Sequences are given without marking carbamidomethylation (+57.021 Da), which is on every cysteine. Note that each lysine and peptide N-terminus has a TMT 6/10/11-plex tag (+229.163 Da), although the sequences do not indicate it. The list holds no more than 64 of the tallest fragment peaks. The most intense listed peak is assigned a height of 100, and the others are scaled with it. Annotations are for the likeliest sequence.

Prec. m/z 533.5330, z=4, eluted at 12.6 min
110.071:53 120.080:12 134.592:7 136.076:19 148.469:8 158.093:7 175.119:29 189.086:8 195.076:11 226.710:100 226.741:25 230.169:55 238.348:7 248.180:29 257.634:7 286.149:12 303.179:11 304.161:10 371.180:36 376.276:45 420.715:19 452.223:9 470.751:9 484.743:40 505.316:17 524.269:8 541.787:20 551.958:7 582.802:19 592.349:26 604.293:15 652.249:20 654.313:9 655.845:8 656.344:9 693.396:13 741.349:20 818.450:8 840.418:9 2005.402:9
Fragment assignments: 110.071 immonium H, 189.086 internal TS, 230.169 tag ion, 371.180 b4 2+, 376.276 y1, 420.715 b5 2+, 484.743 b6 2+, 505.316 y2, 582.802 b8-H2O 2+, 592.349 y3, 604.293 b3, 655.845 b9 2+, 656.344 b9 2+ isotope, 693.396 y4, 741.349 b4, 840.418 b5
Suggested sequence: ENMHVQLTQQTSEK [very high, 99%]
Formula: C84[13C]8H153N23[15N]2O30S; Precursor error: -5.4 ppm; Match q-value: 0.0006; Observed mass: 2130.103 Da; Order not shown by the fragments: E1-M3, L7-Q9

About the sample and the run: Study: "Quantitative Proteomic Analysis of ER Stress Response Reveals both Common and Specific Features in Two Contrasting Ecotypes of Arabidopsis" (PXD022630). The analysed material came from Arabidopsis thaliana. The sample: material: whole seedlings. Protein cleavage by trypsin. Precursors were fragmented using HCD; instrument: Q Exactive.